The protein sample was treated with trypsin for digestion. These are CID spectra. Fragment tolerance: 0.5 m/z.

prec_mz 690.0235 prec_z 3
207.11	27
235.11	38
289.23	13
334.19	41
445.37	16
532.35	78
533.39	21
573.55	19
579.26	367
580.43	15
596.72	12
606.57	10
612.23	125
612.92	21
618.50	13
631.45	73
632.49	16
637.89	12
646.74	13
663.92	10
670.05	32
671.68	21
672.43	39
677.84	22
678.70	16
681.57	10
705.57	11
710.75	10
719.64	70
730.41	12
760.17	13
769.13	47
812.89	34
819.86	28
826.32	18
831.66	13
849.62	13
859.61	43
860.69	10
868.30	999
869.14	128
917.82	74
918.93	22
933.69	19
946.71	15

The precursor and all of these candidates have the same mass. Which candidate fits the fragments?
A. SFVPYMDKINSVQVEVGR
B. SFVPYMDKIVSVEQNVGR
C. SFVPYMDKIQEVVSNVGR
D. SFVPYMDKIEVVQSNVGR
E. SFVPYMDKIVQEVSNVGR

The answer is C.

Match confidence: 0.99
Annotated peaks:
207.11,a2
235.11,b2
334.19,b3
532.35,y5
533.39,y5+i
579.26,y15³⁺
612.23,y16³⁺
631.45,y6
632.49,y6+i
670.05,b11²⁺
672.43,y12²⁺
719.64,b12²⁺
769.13,b13²⁺
859.61,y8
860.69,y8+i
868.30,y15²⁺
917.82,y16²⁺